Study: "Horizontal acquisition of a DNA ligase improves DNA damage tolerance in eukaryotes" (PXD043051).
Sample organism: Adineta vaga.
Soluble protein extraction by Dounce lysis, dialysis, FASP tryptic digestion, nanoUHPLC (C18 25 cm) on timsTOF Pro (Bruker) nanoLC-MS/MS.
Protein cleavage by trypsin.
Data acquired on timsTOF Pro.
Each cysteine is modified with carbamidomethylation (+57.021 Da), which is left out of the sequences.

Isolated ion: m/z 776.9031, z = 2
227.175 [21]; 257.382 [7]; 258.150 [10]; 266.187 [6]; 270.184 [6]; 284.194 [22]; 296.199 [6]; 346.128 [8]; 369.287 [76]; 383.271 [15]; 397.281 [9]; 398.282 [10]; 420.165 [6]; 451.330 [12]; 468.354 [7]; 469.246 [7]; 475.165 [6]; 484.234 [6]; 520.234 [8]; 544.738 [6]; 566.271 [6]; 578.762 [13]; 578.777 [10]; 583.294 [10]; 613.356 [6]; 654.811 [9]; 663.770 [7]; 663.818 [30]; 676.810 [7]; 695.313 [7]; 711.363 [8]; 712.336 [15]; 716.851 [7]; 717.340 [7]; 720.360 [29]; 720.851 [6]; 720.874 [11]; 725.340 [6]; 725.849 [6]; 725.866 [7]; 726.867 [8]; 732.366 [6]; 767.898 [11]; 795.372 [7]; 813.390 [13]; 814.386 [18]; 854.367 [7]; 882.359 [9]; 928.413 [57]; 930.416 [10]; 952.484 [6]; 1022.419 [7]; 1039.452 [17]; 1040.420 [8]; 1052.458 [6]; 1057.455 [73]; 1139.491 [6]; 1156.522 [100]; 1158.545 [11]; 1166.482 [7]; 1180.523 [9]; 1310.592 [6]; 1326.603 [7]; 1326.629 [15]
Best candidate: LLGIVEDTENGHQK (prob. 0.99)
PTMs: none
Chemical formula: C66H109N19O24
Assignments: b2 at 227.175, b3-H2O at 266.187, GIV internal at 270.184, b3 at 284.194, a4 at 369.287, b4 at 397.281, EDTE internal at 475.165, y5-NH3 at 566.271, y10++ at 578.762, y5 at 583.294, y12-H2O++ at 654.811, y12++ at 663.818, y6-NH3 at 695.313, y6 at 712.336, y13++ at 720.360, parent-H2O++ at 767.898, y7-H2O at 795.372, y7 at 813.390, y8 at 928.413, y9-H2O at 1039.452, y9-NH3 at 1040.420, y9 at 1057.455, y10-NH3 at 1139.491, y10 at 1156.522, y12 at 1326.629